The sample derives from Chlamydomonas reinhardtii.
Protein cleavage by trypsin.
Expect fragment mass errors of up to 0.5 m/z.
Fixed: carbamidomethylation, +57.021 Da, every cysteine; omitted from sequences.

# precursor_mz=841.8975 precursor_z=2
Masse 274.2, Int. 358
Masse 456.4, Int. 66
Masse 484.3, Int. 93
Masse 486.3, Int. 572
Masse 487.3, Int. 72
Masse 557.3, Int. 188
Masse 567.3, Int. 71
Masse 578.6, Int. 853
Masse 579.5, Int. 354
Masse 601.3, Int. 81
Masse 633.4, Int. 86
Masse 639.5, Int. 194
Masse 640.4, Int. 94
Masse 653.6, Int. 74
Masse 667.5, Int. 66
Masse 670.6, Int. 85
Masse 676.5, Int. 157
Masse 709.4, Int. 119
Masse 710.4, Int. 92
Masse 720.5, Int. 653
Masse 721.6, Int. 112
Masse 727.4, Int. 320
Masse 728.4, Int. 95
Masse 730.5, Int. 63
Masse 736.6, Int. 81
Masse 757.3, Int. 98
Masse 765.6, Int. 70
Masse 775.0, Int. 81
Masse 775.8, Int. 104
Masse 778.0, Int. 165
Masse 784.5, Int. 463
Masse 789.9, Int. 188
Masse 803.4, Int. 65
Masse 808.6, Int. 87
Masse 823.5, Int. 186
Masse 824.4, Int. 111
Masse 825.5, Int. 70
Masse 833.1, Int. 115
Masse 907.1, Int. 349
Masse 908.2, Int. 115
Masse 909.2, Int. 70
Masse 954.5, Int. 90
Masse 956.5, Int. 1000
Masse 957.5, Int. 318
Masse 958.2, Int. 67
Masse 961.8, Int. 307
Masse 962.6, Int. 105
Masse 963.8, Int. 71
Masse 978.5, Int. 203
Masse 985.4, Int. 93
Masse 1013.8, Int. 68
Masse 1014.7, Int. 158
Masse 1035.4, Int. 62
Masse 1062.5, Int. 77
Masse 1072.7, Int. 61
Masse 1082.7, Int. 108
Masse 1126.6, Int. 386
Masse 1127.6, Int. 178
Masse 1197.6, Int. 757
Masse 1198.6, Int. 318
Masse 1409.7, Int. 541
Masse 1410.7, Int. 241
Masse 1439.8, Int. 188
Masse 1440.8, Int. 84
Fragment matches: y2+ = 274.2, y4+ = 486.3, y4+ isotope = 487.3, b5+ = 557.3, y5+ = 601.3, b7-H2O+ = 709.4, y13++ = 720.5, b7+ = 727.4, b7+ isotope = 728.4, y6+ = 730.5, y14++ = 784.5, precursor-H2O++ = 833.1, y8+ = 956.5, y8+ isotope = 957.5, b10+ = 1082.7, y10+ = 1126.6, y10+ isotope = 1127.6, b11+ = 1197.6, b11+ isotope = 1198.6, b13+ = 1409.7, b13+ isotope = 1410.7, y13+ = 1439.8, y13+ isotope = 1440.8
Interpretation: DKPTDGLPEEDPDVR (almost certain, 99%)
Modified residues: none; Elemental formula: C70H111N19O29; Monoisotopic mass: 1681.7795 Da; Precursor error: +0.6 ppm; Explained intensity: 56%; Cleavages seen: 8 of 14; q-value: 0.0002; Taxon: Chlamydomonas reinhardtii; Observed mass: 1681.780 Da; Stretches of unproven order: P3-D5, G6-L7, P8-E9, P12-D13, V14-R15